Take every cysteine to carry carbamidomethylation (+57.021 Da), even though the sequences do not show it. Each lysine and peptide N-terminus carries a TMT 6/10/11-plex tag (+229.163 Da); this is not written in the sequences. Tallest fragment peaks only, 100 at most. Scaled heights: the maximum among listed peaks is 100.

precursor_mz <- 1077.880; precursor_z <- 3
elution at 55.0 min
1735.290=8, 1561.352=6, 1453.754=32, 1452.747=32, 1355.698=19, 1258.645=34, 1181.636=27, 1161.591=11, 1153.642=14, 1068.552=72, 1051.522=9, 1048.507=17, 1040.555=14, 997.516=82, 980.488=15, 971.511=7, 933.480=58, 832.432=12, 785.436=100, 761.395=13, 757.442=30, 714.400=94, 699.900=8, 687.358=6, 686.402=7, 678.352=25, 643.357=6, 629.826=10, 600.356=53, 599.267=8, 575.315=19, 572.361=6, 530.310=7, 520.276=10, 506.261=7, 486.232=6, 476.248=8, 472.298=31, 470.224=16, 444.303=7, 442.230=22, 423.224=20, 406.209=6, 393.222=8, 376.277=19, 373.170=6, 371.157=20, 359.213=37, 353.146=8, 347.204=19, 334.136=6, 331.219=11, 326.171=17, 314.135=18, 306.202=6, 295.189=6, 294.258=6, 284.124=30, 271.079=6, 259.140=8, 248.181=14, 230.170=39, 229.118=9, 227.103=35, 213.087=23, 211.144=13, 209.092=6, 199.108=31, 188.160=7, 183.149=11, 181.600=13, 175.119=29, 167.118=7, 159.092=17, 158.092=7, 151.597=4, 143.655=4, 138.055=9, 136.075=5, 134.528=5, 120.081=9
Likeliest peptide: ELQNAPDAIPESGVEPPPLDTAWVEATR, secure, 99%
Mods: only the fixed ones
Matched intensity: 85%
Cleavages seen: 20 of 27
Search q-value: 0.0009
Source protein: COP9 signalosome complex subunit 1 (Gps1, P97834)
Organism: Rattus norvegicus
Order not shown by the fragments: P6-D7, P10-E15, A26-T27
Labelled peaks:
y1-NH3: 158.092
imm(W): 159.092
y1: 175.119
internal IP-CO: 183.149
internal PE-CO: 199.108
internal PE-H2O: 209.092
internal IP: 211.144
internal PD: 213.087
internal PE: 227.103
internal VE: 229.118
cleaved tag: 230.170
y2-NH3: 259.140
internal APD: 284.124
internal PES: 314.135
internal VEP: 326.171
a1: 331.219
y3: 347.204
b1: 359.213
internal PESG: 371.157
internal ESGV: 373.170
internal VEPP: 423.224
a2: 444.303
internal PESGV: 470.224
b2: 472.298
y4: 476.248
internal AWVE: 486.232
internal PPPLD: 520.276
a3: 572.361
y5: 575.315
internal PESGVE: 599.267
b3: 600.356
y11++: 629.826
y12++: 678.352
a4: 686.402
b4: 714.400
a5: 757.442
y6: 761.395
b5: 785.436
y7: 832.432
y8: 933.480
b7-NH3: 980.488
b7: 997.516
a8: 1040.555
y9: 1048.507
b8-NH3: 1051.522
b8: 1068.552
a9: 1153.642
y10: 1161.591
b9: 1181.636
y11: 1258.645
y12: 1355.698
y13: 1452.747
y13 isotope: 1453.754

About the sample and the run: Organism of origin: Rattus norvegicus. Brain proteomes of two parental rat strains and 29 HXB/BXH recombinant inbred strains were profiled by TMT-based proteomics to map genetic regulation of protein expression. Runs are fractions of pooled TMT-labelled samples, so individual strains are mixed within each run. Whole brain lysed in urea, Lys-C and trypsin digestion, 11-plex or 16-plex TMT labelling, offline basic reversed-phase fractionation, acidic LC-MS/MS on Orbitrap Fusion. Peptides were produced with trypsin as the protease. Mass spectrometer: Orbitrap Fusion. Fragmentation method: HCD.